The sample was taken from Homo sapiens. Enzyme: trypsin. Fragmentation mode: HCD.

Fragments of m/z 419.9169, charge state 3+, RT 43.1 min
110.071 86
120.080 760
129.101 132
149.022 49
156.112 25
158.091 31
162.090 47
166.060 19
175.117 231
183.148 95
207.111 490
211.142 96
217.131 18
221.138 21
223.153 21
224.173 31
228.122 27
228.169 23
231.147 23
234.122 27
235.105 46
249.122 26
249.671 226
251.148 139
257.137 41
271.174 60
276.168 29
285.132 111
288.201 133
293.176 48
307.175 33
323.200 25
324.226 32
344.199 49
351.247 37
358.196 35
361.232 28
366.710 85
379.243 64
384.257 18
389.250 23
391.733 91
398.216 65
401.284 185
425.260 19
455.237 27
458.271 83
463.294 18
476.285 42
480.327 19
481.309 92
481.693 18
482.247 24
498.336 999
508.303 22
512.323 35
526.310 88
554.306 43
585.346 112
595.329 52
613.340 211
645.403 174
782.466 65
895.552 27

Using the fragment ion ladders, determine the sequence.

A precursor at m/z 419.9169 with charge 3+ means a neutral mass of 1256.729 Da.

y ions read from the C-terminal end; the starting point is water plus a proton (19.018):
y1 175.117: +156.099 = R
y2 288.201: +113.084 = L/I
y3 401.284: +113.083 = L/I
y4 498.336: +97.052 = P
y5 645.403: +147.067 = F
y6 782.466: +137.063 = H
y7 895.552: +113.086 = L/I
Gap between the last y ion and the whole peptide (MH+): 362.18 = an open gap

b series, reading in from the N-terminus, initial value a proton (1.007):
b2 235.105: +234.098 = perhaps A + Y, or F + S, or H + P (order unknown)
b4 476.285: +241.180 = perhaps K + L/I (order unknown)
b5 613.340: +137.055 = H

From b 235.105, y 895.552 and the neutral mass: 128.09 = K

What the steps support is [234.098 Da]KLHFPLLR; they leave the rest open. L is written for L/I.

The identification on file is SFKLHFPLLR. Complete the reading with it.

SF accounts for the 234.098 gap (calc. 234.100).
Its calculated mass is 1256.739 Da, and the precursor gives 1256.729.

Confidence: near certain
Peak labels: 110.07 = imm. H, 120.08 = imm. F, 158.09 = y1-17, 175.12 = y1, 183.15 = internal PL-28, 207.11 = a2, 211.14 = internal PL, 223.15 = internal LH-28, 235.11 = b2, 249.67 = y4^2, 251.15 = internal LH, 257.14 = internal HF-28, 271.17 = y2-17, 276.17 = internal FK, 285.13 = internal HF, 288.20 = y2, 307.18 = b5^2, 324.23 = internal PLL, 379.24 = internal KLH, 384.26 = y3-17, 389.25 = internal FKL, 391.73 = y6^2, 398.22 = internal LHF, 401.28 = y3, 458.27 = b4-18, 476.29 = b4, 480.33 = y4-18, 481.31 = y4-17, 498.34 = y4, 512.32 = y8^2, 526.31 = internal FKLH, 585.35 = a5, 595.33 = b5-18, 613.34 = b5, 645.40 = y5, 782.47 = y6, 895.55 = y7